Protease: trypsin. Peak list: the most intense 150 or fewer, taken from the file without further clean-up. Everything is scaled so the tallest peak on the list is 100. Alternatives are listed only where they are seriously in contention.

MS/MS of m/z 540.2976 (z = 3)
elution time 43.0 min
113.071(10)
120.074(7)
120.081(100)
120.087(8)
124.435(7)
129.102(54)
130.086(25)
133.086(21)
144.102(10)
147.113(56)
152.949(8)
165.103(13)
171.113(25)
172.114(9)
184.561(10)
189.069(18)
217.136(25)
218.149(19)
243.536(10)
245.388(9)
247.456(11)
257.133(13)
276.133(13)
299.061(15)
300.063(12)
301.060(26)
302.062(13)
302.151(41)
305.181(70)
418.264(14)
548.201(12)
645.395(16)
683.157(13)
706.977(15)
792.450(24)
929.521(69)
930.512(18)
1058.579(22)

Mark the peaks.
120.08: immonium F
129.10: y1-18
130.09: y1-17
147.11: y1
171.11: b2
189.07: int(GM)
218.15: y2
276.13: int(FQ)
302.15: b3
305.18: y3
418.26: y4
645.40: y6
792.45: y7
929.52: y8
930.51: y8 13C

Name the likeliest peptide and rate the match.
IGMIFQHFNLLSAK (high, 99%)

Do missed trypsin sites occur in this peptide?
There are none.

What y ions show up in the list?
y1, y2, y3, y4, y6, y7 and y8.